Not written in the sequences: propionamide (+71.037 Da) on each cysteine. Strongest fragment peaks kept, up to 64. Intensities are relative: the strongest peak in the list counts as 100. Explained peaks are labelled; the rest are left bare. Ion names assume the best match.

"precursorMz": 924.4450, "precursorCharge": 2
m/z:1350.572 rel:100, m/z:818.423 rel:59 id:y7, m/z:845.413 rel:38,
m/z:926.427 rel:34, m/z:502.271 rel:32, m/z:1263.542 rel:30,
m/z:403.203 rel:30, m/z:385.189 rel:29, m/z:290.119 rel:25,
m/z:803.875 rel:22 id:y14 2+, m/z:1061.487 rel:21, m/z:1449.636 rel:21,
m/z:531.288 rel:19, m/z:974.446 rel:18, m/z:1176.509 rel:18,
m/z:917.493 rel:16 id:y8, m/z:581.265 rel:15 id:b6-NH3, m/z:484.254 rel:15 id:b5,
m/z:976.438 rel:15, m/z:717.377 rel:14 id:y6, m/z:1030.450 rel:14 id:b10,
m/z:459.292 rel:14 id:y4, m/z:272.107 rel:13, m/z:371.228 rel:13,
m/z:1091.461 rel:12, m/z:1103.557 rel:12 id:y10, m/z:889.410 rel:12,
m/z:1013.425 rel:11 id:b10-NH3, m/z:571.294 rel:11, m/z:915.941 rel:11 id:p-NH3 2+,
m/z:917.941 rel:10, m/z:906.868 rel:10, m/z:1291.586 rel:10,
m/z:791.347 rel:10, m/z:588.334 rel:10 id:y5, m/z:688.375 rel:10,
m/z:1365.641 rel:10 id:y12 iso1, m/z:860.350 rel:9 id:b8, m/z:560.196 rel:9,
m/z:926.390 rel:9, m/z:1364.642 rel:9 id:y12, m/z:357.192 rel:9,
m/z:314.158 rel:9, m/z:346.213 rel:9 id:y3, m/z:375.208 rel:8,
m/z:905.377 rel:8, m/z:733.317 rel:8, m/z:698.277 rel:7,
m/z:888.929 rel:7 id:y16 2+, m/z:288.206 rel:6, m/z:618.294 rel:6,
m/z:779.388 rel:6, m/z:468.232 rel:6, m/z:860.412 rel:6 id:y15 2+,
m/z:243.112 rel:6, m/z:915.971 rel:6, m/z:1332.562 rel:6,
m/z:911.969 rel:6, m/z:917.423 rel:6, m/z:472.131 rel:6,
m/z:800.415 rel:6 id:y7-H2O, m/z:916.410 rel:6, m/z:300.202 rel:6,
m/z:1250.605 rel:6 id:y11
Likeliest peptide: AGINQNM[Oxidation]DAVTEELQAK - 99%
Mods: oxidation on M7
Formula: C75H126N22O30S
Precursor error: +1.3 ppm
Matched intensity: 29%
Species: Homo sapiens
Order not shown by the fragments: N4-Q5, Q15-K17

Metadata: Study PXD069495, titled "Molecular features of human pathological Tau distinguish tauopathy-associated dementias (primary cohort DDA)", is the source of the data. This one is from Homo sapiens. Sample conditions: material: cerebral cortex; clinical group: Alzheimer disease; extract: sarkosyl-insoluble fraction. The digesting enzyme was trypsin. Data acquired on timsTOF Pro.